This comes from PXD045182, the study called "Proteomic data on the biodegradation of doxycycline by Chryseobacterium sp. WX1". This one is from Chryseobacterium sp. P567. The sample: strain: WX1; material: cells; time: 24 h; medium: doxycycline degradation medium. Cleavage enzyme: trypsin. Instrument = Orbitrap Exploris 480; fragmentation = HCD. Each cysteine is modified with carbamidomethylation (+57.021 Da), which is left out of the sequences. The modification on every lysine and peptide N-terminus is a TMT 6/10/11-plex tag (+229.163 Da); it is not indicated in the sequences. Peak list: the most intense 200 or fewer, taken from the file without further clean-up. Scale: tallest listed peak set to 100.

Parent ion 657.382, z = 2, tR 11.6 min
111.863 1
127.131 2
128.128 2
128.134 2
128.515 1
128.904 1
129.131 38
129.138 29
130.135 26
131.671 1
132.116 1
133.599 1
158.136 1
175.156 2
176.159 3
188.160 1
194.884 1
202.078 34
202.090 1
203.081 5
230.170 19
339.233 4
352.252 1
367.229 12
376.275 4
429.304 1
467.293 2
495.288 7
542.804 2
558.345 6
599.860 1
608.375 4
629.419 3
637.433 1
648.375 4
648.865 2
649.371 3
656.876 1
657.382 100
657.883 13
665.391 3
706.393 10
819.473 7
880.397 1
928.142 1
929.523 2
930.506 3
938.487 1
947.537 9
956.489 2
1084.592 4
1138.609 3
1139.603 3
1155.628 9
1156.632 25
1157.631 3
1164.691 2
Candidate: HQIGSGEK 95%
Modified residues: only the fixed ones
Elemental formula: C51[13C]8H98N14[15N]2O17
Calculated monoisotopic mass: 1312.7505 Da
Explained intensity: 71%
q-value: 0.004
Observed mass: 1312.749 Da
Order not fixed by the main ion series: S5-E7
Fragment assignments: tag reporter at 127.131, tag reporter at 128.128, tag reporter at 128.134, tag reporter at 129.131, tag reporter at 129.138, tag reporter at 130.135, tag ion at 230.170, a1 at 339.233, b1 at 367.229, y1 at 376.275, a2 at 467.293, b2 at 495.288, b3 at 608.375, precursor-H2O++ at 648.375, precursor-NH3++ at 648.865, precursor-NH3++ M+1 at 649.371, precursor++ at 657.382, precursor++ M+1 at 657.883, b4 at 665.391, y5 at 706.393, y6 at 819.473, y7-H2O at 929.523, y7-NH3 at 930.506, b7 at 938.487, y7 at 947.537